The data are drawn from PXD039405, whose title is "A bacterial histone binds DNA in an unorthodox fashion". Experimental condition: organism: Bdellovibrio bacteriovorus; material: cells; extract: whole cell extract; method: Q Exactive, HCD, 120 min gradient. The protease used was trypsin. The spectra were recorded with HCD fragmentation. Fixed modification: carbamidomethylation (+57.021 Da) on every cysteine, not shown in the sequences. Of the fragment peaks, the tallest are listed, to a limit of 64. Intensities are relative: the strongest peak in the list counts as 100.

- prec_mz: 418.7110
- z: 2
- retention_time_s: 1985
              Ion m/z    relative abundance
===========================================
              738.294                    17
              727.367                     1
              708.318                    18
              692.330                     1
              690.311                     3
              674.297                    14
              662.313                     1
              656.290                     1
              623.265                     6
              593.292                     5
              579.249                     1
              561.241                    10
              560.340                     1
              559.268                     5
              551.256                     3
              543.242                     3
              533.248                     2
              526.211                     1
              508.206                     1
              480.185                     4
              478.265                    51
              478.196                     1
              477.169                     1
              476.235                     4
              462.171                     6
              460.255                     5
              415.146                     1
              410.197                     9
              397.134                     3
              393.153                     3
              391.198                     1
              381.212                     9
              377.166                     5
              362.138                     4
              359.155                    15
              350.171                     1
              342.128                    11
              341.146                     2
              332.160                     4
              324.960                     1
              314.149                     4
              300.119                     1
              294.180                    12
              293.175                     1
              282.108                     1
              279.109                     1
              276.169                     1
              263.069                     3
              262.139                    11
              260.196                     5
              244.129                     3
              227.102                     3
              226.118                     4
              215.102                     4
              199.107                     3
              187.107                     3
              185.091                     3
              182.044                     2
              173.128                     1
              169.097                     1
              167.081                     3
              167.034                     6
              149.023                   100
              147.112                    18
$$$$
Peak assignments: 147.112 y1 | 294.180 y2 | 381.212 y3 | 478.265 y4 | 593.292 y5 | 708.318 y6 | 244.129 b2 | 359.155 b3 | 543.242 b5 | 690.311 b6 | 276.169 y2-H2O | 460.255 y4-H2O | 226.118 b2-H2O | 227.102 b2-NH3 | 341.146 b3-H2O | 342.128 b3-NH3 | 526.211 b5-NH3 | 662.313 a6 | 410.197 precursor-NH3 2+ | 282.108 int DPS-H2O | 300.119 int DPS | 314.149 int PSF-H2O | 332.160 int PSF | 415.146 int DDPS
Ranked matches: {"KDDPSFK": "confident, 99%"}
Theoretical neutral mass: 835.4076 Da
Share of listed intensity explained: 43%
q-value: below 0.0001
Source protein: FHA domain-containing protein (B9G79_15960, A0A1Z3NBY9)
Location: 363-369
Species: Bdellovibrio bacteriovorus
Measured neutral mass: 835.407 Da
Stretches of unproven order: none